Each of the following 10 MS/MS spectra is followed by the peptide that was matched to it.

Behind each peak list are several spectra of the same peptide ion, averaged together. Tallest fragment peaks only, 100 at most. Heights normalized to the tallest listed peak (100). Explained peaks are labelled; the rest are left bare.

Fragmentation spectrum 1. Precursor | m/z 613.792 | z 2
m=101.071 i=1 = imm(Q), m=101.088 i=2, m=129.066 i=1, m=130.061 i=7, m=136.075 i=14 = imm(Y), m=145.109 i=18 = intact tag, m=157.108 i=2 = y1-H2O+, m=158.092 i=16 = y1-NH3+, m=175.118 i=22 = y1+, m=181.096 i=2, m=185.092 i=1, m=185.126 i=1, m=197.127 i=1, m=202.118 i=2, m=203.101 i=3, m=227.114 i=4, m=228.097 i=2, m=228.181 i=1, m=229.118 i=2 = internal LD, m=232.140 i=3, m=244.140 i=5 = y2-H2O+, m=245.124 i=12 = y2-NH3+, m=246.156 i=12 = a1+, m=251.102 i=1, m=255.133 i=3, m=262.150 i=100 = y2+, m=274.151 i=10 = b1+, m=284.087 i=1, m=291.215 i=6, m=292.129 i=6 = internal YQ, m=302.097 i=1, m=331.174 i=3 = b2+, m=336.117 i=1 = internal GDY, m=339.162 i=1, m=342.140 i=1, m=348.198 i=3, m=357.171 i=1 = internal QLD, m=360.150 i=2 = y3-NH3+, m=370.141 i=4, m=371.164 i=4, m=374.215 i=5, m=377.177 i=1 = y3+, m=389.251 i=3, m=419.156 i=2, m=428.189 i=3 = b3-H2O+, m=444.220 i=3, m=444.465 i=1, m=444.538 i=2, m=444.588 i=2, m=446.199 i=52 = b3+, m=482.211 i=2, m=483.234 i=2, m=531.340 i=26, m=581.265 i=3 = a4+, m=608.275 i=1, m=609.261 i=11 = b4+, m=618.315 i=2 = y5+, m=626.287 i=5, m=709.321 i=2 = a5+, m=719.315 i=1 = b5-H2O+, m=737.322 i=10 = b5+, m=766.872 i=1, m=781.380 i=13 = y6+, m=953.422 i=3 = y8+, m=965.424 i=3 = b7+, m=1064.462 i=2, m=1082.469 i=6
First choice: (itraq4)-EGDYQLDSR 0.99

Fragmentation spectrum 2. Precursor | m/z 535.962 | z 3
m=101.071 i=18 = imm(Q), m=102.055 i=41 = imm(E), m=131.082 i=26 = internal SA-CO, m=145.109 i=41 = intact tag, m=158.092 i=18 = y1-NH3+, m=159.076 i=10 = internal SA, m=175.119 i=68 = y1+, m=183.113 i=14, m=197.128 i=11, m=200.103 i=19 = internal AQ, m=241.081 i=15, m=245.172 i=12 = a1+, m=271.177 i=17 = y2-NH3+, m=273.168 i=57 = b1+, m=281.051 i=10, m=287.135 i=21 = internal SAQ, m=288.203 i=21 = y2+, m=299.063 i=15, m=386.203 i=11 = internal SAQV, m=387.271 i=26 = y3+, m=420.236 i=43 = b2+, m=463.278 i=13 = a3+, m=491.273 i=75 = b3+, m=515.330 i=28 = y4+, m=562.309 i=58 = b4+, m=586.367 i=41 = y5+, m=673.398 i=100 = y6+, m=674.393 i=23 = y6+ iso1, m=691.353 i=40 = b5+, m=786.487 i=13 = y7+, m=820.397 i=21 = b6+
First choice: (itraq4)-QFAAEEISAQVLR 0.99

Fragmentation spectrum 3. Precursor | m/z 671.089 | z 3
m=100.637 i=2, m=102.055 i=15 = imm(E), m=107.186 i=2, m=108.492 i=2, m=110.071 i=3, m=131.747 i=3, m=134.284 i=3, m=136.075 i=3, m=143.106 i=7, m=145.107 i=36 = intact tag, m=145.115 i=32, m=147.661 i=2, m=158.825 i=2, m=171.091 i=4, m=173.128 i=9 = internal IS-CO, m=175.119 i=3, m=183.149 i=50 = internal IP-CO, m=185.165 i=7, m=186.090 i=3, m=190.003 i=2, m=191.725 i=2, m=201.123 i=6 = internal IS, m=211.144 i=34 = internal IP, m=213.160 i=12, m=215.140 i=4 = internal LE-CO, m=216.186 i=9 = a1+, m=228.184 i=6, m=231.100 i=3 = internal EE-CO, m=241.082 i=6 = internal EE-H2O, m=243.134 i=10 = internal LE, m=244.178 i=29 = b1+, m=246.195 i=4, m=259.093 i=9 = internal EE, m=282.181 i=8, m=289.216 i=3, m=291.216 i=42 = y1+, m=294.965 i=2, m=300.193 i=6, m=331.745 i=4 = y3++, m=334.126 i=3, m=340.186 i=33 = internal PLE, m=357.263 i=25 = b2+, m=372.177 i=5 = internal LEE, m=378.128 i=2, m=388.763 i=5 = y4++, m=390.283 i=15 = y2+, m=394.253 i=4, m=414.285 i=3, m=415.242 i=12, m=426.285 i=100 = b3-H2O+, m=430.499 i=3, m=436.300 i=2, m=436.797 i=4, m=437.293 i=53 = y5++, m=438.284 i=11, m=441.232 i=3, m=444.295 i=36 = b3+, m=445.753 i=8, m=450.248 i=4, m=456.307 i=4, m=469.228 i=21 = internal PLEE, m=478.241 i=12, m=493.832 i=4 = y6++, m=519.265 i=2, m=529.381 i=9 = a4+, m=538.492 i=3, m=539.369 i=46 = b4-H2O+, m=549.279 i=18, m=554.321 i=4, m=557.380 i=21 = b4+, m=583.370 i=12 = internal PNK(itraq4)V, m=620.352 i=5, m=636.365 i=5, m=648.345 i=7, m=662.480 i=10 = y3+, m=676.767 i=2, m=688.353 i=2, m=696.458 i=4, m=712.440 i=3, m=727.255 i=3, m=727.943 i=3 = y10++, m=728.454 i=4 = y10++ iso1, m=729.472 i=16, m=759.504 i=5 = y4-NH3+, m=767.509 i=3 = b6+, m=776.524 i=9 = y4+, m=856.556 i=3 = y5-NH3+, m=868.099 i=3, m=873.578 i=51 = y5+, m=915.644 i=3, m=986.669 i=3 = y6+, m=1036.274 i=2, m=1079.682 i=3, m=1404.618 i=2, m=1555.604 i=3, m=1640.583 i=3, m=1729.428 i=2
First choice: (itraq4)-VISIPLEELPNK(itraq4)VK(itraq4) 0.99

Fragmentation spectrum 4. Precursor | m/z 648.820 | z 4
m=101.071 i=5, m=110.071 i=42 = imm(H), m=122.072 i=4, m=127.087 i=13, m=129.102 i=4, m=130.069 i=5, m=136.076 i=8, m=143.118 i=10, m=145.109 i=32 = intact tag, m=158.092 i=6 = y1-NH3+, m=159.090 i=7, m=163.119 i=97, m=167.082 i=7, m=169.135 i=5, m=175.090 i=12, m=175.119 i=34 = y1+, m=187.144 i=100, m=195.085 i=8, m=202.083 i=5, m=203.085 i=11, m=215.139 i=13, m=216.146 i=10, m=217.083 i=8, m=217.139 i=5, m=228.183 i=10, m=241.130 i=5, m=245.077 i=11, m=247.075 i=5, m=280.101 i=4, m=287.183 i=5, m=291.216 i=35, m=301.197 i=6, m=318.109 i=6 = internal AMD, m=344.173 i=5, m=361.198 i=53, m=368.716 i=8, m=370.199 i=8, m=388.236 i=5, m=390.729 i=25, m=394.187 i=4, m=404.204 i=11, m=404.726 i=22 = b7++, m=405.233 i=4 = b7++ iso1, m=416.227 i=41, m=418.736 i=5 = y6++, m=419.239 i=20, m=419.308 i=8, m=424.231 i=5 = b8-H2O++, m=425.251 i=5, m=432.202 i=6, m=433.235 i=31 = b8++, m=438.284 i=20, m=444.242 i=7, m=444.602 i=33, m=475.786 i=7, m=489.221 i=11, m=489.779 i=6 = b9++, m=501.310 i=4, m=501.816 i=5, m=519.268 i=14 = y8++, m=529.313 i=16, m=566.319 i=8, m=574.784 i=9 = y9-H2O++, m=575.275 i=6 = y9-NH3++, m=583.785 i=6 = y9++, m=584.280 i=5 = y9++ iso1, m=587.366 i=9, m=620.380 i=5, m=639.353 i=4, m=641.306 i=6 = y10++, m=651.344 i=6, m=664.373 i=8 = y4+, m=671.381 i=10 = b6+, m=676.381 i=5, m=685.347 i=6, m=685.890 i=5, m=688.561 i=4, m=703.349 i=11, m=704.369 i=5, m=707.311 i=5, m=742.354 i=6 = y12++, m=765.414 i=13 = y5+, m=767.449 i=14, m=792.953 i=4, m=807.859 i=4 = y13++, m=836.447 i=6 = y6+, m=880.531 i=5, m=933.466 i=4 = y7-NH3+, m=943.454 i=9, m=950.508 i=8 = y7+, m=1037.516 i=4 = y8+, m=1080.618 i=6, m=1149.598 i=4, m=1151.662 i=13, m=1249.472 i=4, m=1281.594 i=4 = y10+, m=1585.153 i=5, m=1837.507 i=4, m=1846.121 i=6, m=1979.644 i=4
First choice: (itraq4)-TIASPGHGIMAMDESNATC(cam)GK(itraq4)R 0.99

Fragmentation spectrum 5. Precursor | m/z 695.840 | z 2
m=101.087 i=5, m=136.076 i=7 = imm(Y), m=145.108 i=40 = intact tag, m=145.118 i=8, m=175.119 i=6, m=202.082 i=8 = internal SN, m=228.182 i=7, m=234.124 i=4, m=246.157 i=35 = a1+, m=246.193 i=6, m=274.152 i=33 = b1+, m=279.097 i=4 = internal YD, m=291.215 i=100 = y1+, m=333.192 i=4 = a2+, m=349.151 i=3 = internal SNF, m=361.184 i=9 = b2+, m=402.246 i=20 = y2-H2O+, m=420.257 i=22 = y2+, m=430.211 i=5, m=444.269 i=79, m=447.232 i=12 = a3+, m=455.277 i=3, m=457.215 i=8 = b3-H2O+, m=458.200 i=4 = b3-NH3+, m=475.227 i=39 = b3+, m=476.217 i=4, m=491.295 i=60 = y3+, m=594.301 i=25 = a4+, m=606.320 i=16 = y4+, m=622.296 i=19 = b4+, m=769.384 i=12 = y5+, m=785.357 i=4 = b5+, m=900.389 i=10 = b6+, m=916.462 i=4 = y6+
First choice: (itraq4)-ESNFYDAEK(itraq4) 0.99

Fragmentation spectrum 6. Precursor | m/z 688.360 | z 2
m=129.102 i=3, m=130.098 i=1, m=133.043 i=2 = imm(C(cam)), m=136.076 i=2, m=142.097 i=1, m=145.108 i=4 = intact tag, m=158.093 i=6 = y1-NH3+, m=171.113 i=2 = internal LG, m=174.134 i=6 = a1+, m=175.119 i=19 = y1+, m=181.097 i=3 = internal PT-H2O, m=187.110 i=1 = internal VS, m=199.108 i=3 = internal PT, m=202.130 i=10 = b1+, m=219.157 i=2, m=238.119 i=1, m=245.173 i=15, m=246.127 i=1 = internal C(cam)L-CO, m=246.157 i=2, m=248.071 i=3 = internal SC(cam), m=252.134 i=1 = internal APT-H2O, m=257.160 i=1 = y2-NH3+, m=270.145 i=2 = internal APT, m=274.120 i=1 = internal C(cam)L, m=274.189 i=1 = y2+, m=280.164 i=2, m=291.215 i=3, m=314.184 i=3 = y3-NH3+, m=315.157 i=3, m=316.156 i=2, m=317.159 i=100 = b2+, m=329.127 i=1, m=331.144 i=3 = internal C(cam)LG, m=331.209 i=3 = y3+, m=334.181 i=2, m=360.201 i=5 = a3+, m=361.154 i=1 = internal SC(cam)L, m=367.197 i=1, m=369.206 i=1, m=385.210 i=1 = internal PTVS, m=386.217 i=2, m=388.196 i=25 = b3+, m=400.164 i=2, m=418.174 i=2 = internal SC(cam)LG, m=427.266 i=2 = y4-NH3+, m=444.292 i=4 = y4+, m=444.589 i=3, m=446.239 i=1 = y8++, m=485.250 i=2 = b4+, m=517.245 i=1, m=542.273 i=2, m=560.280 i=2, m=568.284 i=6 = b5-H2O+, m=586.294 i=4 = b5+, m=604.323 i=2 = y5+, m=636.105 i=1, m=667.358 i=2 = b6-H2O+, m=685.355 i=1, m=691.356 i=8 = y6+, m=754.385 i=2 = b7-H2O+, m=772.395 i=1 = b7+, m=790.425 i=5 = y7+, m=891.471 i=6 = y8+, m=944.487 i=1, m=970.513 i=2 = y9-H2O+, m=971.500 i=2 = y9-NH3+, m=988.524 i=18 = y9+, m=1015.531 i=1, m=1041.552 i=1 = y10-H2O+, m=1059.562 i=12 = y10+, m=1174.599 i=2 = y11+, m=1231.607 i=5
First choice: (itraq4)-GDAPTVSC(cam)LGVR 0.99

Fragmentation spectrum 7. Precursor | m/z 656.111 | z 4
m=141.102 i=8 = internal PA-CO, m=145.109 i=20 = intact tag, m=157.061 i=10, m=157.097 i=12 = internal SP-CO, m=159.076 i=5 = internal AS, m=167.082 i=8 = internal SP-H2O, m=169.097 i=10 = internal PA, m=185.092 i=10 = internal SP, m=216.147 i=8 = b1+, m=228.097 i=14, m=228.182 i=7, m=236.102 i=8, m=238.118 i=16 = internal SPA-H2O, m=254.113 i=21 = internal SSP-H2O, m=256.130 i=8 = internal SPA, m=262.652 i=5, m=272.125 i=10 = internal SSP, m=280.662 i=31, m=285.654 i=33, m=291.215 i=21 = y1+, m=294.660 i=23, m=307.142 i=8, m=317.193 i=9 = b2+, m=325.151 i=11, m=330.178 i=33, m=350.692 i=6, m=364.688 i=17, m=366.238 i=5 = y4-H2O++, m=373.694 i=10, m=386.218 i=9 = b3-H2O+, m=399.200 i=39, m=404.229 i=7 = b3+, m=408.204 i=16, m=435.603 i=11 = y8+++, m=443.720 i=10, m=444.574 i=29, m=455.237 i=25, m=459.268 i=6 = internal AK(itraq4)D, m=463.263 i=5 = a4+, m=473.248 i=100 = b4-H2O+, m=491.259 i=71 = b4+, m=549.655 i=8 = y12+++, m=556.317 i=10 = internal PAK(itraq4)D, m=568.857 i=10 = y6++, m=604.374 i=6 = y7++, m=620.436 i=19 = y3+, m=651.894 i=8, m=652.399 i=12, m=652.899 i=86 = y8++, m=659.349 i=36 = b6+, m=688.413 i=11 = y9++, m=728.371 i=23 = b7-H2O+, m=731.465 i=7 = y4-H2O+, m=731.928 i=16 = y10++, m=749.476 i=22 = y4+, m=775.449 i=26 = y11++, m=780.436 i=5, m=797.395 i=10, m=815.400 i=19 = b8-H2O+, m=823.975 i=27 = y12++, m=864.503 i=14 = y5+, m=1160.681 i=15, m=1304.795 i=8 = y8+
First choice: (itraq4)-ATSSPASSAAPSSAPAK(itraq4)DEGK(itraq4)K(itraq4) 0.99

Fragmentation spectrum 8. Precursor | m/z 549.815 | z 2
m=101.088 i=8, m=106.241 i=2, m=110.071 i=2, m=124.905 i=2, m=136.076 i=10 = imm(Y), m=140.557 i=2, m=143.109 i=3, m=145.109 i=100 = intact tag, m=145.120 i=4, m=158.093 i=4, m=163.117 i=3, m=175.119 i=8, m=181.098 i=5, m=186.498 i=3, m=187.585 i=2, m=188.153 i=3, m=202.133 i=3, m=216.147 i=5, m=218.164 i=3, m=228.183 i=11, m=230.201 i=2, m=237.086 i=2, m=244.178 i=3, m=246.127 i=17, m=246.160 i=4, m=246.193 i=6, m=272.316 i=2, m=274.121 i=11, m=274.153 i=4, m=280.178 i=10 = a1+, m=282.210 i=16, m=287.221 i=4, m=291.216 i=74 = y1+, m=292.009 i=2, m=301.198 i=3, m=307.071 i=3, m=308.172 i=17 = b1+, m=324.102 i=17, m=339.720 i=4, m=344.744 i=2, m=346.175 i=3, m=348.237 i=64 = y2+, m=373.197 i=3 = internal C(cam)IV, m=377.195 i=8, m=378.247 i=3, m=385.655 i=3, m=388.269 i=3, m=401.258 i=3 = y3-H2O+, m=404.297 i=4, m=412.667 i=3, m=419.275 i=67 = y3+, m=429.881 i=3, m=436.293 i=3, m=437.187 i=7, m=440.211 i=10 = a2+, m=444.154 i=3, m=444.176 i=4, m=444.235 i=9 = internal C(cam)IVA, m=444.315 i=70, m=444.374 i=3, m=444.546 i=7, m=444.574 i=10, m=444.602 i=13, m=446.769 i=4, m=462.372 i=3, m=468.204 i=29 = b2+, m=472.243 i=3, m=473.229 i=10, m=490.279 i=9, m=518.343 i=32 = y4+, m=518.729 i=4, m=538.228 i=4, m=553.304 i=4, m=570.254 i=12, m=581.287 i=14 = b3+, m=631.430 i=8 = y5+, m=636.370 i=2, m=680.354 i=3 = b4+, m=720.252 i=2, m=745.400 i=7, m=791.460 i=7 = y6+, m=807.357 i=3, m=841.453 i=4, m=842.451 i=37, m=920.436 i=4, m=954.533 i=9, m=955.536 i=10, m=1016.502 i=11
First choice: (itraq4)-YC(cam)IVAGK(itraq4) 0.99

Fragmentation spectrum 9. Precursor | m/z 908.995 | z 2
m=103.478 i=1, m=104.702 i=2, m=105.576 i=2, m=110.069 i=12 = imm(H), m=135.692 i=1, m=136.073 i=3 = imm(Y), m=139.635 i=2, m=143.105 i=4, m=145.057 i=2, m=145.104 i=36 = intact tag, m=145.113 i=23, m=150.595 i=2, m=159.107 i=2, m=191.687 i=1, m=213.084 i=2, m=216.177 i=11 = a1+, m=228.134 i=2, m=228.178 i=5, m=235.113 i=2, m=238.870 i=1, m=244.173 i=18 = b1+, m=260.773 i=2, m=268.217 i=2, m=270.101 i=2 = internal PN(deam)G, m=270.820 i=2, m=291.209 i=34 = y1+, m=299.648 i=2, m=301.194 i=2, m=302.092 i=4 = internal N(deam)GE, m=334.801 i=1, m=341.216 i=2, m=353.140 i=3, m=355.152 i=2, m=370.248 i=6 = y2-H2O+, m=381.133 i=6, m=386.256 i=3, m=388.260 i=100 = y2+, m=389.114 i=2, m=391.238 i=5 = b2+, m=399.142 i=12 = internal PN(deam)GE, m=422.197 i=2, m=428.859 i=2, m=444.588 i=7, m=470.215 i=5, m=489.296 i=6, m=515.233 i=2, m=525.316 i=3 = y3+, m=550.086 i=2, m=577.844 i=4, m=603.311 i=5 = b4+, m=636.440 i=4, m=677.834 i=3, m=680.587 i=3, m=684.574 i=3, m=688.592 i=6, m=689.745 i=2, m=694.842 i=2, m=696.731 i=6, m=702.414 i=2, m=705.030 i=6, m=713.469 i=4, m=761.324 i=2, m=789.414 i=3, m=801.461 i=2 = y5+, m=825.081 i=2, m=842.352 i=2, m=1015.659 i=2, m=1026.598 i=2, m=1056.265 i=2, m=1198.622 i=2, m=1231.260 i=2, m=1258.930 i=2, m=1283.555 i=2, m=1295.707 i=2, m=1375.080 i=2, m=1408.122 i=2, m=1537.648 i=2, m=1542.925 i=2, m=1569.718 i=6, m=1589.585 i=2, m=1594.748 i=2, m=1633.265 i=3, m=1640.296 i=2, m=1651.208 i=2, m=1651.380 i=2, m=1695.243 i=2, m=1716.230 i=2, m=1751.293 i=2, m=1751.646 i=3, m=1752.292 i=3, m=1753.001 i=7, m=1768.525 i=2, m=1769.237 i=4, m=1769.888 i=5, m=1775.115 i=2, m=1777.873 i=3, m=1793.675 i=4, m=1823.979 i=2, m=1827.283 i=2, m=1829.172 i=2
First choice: (itraq4)-VFPN(deam)GEVQYLHPK(itraq4) 0.95

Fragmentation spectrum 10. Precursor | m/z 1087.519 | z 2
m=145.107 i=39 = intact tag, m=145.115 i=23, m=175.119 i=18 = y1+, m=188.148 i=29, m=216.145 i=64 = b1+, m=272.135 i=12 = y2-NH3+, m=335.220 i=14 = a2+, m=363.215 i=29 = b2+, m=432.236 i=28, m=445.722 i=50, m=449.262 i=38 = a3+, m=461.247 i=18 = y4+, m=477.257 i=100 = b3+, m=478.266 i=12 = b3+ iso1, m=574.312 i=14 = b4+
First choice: (itraq4)-AFNPTQAEETYSMVTANR 0.90

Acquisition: Sample from Arabidopsis thaliana. These are HCD spectra.